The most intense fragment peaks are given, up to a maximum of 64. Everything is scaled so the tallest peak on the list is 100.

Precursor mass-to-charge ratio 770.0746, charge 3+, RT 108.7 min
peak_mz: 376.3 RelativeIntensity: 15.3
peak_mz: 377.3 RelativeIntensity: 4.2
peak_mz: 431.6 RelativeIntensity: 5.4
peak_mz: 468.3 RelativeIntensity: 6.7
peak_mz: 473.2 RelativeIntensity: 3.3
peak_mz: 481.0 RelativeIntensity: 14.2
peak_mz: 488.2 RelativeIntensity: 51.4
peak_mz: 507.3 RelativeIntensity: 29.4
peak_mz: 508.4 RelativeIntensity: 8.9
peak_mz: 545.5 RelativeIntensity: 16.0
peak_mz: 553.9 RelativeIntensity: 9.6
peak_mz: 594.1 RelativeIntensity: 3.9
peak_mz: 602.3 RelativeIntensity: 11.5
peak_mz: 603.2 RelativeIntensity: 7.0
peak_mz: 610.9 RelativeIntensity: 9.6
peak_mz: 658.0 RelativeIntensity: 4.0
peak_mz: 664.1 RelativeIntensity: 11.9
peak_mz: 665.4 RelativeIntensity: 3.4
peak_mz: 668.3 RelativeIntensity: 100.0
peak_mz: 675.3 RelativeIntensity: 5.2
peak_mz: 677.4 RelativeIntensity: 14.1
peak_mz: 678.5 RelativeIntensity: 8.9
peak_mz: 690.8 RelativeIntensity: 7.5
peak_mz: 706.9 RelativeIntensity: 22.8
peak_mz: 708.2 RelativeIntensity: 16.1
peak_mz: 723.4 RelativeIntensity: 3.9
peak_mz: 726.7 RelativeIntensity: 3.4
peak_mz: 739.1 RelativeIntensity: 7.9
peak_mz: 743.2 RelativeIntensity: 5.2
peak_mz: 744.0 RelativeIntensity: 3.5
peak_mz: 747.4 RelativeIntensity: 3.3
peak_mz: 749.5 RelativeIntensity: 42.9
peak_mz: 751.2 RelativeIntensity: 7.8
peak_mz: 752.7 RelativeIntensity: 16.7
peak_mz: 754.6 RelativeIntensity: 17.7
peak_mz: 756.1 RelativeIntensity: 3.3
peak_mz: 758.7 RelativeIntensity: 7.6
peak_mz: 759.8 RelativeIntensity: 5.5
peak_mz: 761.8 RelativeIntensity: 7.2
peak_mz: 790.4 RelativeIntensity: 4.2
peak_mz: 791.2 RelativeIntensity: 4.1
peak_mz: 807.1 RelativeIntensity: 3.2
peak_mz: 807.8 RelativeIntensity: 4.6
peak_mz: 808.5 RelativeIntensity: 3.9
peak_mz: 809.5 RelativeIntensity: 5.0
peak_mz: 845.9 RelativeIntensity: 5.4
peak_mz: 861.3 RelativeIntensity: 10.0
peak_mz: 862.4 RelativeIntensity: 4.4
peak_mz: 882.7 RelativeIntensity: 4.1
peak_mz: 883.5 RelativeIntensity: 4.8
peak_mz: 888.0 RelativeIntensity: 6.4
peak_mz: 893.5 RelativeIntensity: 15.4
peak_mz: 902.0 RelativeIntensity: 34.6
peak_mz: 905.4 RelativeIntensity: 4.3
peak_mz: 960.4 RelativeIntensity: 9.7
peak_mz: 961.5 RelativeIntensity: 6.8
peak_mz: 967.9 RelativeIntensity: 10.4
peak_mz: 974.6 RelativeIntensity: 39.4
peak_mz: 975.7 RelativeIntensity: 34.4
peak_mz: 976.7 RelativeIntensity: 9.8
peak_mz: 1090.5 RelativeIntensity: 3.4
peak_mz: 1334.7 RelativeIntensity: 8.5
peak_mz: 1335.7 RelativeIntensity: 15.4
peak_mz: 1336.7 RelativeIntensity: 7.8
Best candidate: (tmt)-AC(cam)LDTAVENMPSLK(ac)MK(tmt)
Chance of being right: 0.90
Molecular formula: C93[13C]8H172N22[15N]2O30S3
Precursor error: -1.0 ppm
Share of listed intensity explained: 42%
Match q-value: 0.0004
Source protein: Fatty acid synthase (FASN, P49327)
Location: 1226-1241
Stretches of unproven order: A1-A6, P11-L13
Labelled peaks: 376.3 is y1, 377.3 is y1 isotope, 488.2 is y6(2+), 507.3 is y2, 508.4 is y2 isotope, 545.5 is b8(2+), 602.3 is b9(2+), 668.3 is b10(2+), 677.4 is y3, 861.3 is b6, 862.4 is b6 isotope, 960.4 is b7, 961.5 is b7 isotope, 974.6 is y6, 1334.7 is b10

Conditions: Sample species: Homo sapiens. The sample: material: cells; health: high grade serous ovarian cancer; extract: acetyl-lysine peptide enrichment (acetylome); multiplexed conditions: cell line pairs (platinum-sensitive and resistant), carboplatin 8 h, 24 h or vehicle, plus bridge channel. Cleavage enzyme: trypsin. Mass spectrometer: Orbitrap Fusion. Fragmentation method: CID. Fragments were measured at unit resolution, so match them within 0.5 m/z.